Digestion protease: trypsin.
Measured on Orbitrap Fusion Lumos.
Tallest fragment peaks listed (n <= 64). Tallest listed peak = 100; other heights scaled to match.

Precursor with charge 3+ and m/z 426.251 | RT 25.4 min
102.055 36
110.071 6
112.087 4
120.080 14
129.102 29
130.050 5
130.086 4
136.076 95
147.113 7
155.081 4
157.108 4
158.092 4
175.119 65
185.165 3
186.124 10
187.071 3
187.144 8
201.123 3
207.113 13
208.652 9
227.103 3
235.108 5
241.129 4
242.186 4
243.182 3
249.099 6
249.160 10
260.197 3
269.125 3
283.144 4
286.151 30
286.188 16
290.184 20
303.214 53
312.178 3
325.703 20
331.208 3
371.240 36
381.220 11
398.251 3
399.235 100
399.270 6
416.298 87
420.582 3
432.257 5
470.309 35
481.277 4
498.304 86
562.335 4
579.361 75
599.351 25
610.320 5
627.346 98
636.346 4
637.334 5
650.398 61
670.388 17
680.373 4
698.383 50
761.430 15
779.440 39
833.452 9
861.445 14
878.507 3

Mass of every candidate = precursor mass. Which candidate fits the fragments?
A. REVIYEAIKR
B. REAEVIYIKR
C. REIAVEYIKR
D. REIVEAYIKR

D; REIVEAYIKR. Matched b and y ion counts: 8 for A, 9 for B, 11 for C and 16 for D.

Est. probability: 0.99
Peaks accounted for:
175.119 → y1
303.214 → y2
416.298 → y3
208.652 → y3++
579.361 → y4
290.184 → y4++
650.398 → y5
325.703 → y5++
779.440 → y6
878.507 → y7
286.151 → b2
399.235 → b3
498.304 → b4
627.346 → b5
698.383 → b6
861.445 → b7
157.108 → y1-H2O
158.092 → y1-NH3
286.188 → y2-NH3
399.270 → y3-NH3
562.335 → y4-NH3
761.430 → y6-H2O
269.125 → b2-NH3
481.277 → b4-NH3
610.320 → b5-NH3
680.373 → b6-H2O
371.240 → a3
470.309 → a4
599.351 → a5
670.388 → a6
833.452 → a7
207.113 → internal-AY-CO
235.108 → internal-AY
242.186 → internal-IK
102.055 → immonium E
112.087 → immonium R-NH3
136.076 → immonium Y